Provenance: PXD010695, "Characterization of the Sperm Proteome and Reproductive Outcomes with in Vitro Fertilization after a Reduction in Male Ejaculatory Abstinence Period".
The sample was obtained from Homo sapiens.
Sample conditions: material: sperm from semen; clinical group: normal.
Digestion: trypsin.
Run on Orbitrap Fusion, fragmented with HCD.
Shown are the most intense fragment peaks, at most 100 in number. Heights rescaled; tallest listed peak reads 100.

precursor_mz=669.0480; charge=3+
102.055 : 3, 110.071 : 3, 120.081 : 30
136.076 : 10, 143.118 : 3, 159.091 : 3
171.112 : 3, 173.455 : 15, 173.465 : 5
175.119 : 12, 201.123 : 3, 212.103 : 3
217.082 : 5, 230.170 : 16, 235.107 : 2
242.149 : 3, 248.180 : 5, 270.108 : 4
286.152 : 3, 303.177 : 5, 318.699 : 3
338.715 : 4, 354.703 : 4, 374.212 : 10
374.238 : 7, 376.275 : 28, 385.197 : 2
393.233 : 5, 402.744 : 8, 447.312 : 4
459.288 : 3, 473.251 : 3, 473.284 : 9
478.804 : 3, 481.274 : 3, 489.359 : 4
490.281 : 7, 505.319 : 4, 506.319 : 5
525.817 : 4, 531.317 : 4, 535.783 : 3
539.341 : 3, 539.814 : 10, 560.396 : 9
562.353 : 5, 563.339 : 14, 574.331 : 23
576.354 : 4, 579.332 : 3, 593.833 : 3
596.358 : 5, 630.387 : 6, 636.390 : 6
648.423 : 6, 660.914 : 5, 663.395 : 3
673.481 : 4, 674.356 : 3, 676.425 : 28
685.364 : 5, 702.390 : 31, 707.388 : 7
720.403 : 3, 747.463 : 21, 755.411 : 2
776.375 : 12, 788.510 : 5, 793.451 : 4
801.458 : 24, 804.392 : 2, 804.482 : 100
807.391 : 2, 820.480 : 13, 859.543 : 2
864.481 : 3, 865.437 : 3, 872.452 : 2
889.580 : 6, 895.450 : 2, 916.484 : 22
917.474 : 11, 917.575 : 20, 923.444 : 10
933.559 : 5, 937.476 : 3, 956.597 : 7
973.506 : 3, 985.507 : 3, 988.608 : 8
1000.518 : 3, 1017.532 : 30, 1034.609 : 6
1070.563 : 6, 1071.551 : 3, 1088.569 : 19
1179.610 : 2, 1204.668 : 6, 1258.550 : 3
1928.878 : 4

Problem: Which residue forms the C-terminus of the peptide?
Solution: R, that is, arginine.

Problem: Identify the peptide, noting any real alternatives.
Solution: (+229.16)-YIGLAGLATDVQTVAQR (confidence 99%)

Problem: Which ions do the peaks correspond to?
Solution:
136.076,imm(Y)
143.118,IG-CO internal
171.112,IG internal
175.119,y1
201.123,TV internal
217.082,TD internal
230.170,whole tag
242.149,GLA internal
286.152,y2-NH3
303.177,y2
374.212,y3
393.233,b1
473.284,y4
506.319,b2
535.783,y10-H2O²⁺
563.339,b3
574.331,y5
676.425,b4
685.364,y6-NH3
702.390,y6
747.463,b5
801.458,y7
804.482,b6
916.484,y8
917.575,b7
988.608,b8
1017.532,y9
1070.563,y10-H2O
1071.551,y10-NH3
1088.569,y10
1204.668,b10

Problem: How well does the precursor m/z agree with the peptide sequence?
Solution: The m/z calculates to 669.0475, so the error is +0.7 ppm.

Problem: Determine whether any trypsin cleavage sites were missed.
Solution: Missed sites: 0.

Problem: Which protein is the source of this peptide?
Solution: Proteasome subunit beta type-3 (PSMB3, P49720), residues 50 to 66.